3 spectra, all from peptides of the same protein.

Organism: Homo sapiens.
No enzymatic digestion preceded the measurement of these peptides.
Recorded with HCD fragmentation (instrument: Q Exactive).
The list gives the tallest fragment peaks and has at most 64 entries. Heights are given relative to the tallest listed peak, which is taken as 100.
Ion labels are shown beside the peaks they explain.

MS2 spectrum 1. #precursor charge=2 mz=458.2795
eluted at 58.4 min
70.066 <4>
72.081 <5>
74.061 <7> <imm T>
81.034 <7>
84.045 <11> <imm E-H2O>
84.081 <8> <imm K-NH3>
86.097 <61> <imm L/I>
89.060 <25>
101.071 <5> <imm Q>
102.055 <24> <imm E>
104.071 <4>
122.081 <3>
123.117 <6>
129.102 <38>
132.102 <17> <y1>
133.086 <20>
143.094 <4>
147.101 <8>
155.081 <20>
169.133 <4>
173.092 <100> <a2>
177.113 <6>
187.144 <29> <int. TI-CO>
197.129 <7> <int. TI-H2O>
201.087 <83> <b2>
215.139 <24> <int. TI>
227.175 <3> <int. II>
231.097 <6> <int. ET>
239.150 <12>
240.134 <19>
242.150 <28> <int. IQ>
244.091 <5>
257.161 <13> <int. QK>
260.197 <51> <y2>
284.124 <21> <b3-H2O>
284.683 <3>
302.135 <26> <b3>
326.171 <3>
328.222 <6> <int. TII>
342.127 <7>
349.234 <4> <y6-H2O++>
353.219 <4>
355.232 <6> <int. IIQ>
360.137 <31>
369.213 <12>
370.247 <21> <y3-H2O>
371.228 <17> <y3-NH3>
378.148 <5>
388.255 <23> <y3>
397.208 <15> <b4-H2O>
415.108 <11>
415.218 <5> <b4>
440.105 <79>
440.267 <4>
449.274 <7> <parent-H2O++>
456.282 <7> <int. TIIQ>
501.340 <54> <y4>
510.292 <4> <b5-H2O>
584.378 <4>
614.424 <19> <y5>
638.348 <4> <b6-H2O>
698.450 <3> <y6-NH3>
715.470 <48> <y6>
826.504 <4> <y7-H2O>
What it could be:
  AETIIQKI, 0.98

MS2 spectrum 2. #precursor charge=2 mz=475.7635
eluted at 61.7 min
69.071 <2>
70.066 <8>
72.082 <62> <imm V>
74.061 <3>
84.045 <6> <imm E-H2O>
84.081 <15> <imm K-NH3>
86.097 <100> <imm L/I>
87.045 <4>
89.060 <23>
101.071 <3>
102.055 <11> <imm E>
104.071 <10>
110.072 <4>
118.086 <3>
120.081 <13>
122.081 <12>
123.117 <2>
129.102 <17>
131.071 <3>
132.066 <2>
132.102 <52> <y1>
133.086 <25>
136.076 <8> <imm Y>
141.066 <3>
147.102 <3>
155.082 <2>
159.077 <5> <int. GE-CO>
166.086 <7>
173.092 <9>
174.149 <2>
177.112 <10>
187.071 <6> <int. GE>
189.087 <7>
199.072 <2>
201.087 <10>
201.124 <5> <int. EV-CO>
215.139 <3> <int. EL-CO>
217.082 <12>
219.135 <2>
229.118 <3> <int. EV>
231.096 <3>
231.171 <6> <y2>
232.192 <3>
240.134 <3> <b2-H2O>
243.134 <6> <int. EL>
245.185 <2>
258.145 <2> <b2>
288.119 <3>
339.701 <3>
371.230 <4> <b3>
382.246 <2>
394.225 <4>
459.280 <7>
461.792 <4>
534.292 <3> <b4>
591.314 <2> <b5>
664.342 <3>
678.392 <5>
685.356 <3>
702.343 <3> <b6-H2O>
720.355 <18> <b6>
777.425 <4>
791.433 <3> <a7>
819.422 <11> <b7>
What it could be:
  KELYGEVI, 0.98

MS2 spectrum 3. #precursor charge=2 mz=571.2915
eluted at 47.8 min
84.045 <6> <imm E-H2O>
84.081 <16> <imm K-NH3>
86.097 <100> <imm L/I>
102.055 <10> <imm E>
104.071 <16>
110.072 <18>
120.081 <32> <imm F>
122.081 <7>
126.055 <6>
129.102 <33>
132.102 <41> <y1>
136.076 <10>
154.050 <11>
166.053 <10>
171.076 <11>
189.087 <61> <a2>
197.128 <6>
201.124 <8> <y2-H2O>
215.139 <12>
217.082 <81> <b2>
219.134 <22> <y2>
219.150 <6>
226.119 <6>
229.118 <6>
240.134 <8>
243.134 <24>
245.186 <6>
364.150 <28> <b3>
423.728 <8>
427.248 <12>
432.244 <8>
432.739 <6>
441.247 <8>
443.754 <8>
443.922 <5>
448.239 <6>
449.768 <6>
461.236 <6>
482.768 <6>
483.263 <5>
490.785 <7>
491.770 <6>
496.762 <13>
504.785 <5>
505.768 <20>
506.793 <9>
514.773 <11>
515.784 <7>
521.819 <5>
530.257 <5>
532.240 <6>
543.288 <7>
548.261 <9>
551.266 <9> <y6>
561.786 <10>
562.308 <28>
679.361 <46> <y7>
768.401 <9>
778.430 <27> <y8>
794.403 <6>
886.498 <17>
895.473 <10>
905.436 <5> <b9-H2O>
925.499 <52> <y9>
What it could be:
  SEFVKTGSSSL, 0.99

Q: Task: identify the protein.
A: Phosphatidylinositol 3,4,5-trisphosphate 5-phosphatase 1 (INPP5D, Q92835).

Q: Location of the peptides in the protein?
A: SEFVKTGSSSL (196-206), KELYGEVI (218-225), AETIIQKI (599-606).

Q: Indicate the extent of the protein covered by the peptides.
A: Coverage = 27/1189 residues = 2%.